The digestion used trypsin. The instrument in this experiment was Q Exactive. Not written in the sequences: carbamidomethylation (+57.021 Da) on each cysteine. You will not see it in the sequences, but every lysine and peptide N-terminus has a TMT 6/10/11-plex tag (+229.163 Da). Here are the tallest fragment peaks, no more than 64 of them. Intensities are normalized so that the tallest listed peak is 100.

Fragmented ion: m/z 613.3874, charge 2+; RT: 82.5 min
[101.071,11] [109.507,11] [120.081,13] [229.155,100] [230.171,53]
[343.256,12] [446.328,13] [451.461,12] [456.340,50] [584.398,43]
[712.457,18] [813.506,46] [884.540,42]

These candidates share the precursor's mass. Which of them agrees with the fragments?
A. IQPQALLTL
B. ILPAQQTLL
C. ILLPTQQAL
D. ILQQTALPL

Choice D, ILQQTALPL. Matched b and y ions per candidate: 1 for A, 2 for B, 2 for C and 7 for D.

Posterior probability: 0.99
Explained peaks: immonium Q at 101.071 | y2+ at 229.155 | tag ion at 230.171 | b1+ at 343.256 | b2+ at 456.340 | b3+ at 584.398 | b4+ at 712.457 | b5+ at 813.506 | b6+ at 884.540